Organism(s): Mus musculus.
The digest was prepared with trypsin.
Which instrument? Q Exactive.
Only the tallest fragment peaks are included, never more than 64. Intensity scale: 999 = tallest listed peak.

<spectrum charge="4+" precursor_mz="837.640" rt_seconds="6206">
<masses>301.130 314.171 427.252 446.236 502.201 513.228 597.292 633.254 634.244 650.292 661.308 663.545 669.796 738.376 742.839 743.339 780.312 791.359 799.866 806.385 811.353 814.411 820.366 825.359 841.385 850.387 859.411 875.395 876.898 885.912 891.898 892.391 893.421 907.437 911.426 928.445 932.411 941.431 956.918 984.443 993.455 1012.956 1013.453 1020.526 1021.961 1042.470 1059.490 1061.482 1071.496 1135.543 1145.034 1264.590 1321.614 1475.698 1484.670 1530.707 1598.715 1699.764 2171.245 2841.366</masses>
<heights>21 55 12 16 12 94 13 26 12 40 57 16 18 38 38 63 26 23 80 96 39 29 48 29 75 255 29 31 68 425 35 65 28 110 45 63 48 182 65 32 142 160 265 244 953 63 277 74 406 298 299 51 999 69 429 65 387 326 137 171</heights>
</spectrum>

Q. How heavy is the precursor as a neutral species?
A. Subtract 1.00728 from the m/z and multiply the result by 4: 3346.531 Da.

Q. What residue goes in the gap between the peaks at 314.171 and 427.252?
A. It works out to 113.081, which fits leucine or isoleucine (L/I) (residue mass 113.084).

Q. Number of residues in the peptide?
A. 29 residues long.

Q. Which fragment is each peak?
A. int NW (301.130) | b3 (314.171) | b4 (427.252) | int SNWN (502.201) | y4 (513.228) | y5 (650.292) | y11(2+) (661.308) | y12(2+) (742.839) | y12(2+)+i (743.339) | y13-17(2+) (791.359) | y13(2+) (799.866) | y6 (806.385) | b7 (814.411) | y14-18(2+) (841.385) | y14(2+) (850.387) | y15-18(2+) (876.898) | y15(2+) (885.912) | y7 (907.437) | b8-17 (911.426) | b8 (928.445) | y16-17(2+) (941.431) | y17-18(2+) (984.443) | y17(2+) (993.455) | y18-18(2+) (1012.956) | y18-17(2+) (1013.453) | y8 (1020.526) | y18(2+) (1021.961) | b9-17 (1042.470) | b9 (1059.490) | y19(2+) (1071.496) | y9 (1135.543) | y20(2+) (1145.034) | y10 (1264.590) | y11 (1321.614) | y12 (1484.670) | y13 (1598.715) | y14 (1699.764)

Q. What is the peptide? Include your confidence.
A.
1) AEILSNWNMFVGSQATNYGEDLTRHHDEL | 0.99

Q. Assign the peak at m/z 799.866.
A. m/z 799.866 corresponds to y13(2+), i.e. the last 13 residues (NYGEDLTRHHDEL), charge 2+.